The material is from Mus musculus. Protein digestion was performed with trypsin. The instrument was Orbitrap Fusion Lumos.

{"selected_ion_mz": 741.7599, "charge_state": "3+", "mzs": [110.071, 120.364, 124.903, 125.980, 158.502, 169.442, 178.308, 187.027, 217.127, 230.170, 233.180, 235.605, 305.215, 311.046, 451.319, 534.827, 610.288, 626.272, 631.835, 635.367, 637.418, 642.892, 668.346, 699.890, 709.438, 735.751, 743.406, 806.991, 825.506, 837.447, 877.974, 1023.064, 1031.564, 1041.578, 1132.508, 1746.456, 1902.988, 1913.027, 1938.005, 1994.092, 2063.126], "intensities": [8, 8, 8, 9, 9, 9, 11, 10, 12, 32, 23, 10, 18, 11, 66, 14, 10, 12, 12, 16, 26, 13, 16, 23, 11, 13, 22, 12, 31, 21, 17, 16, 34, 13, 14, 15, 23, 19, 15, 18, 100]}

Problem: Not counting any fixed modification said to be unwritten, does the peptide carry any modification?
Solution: Yes. Modification list: a TMTpro tag on the N-terminus, a TMTpro tag on K2 and a TMTpro tag on K12.

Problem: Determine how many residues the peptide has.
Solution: 12 amino acid residues.

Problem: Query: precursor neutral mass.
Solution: First m/z − 1.00728, then × 3: 2222.258 Da.

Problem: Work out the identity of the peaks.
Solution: {"451.32": "y1 +K(tmtpro)", "637.42": "y3 +SV", "825.51": "y5 +ST", "1041.58": "y7 +SE", "534.83": "b4++", "635.37": "b6++ +NS", "699.89": "b7++ +E", "743.41": "b8++ +S", "837.45": "b10++ +TS", "877.97": "b11-H2O++", "735.75": "p-H2O+++", "305.22": "intact tag"}

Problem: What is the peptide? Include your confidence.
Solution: (tmtpro)-TK(tmtpro)TENSESTSVK(tmtpro) (high, 99%)

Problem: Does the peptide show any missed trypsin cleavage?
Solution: No cut occurred after K2, so the count is 1.